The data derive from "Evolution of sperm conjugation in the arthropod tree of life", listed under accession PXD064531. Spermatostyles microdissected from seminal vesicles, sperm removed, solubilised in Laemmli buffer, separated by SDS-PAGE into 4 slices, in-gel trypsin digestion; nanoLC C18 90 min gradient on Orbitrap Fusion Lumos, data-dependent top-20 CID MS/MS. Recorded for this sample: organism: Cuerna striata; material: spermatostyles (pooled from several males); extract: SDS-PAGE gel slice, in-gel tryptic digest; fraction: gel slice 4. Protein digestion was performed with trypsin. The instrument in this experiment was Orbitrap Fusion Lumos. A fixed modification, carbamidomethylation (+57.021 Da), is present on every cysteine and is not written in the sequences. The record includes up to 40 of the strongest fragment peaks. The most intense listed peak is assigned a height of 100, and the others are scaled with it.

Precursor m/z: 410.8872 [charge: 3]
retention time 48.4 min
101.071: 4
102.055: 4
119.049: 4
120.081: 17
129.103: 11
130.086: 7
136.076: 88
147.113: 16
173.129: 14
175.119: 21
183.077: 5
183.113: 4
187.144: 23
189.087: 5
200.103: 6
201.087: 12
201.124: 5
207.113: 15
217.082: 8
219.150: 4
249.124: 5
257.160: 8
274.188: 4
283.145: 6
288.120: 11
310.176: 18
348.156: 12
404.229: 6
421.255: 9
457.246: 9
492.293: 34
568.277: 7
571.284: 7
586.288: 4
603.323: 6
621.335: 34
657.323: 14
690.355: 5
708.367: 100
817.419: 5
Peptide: TIAQFVGHETK (90%)
Chemical formula: C55H87N15O17
Theoretical neutral mass: 1229.6404 Da
Error: -0.5 ppm
Matched intensity: 17%
Measured neutral mass: 1229.640 Da
Order taken from the database: T1-Q4, F5-V6, G7-T10
Assignments:
101.071	Q immonium
102.055	E immonium
120.081	F immonium
129.103	y1-H2O
130.086	y1-NH3
147.113	y1
187.144	a2
249.124	y4-NH3++
571.284	y5
817.419	y7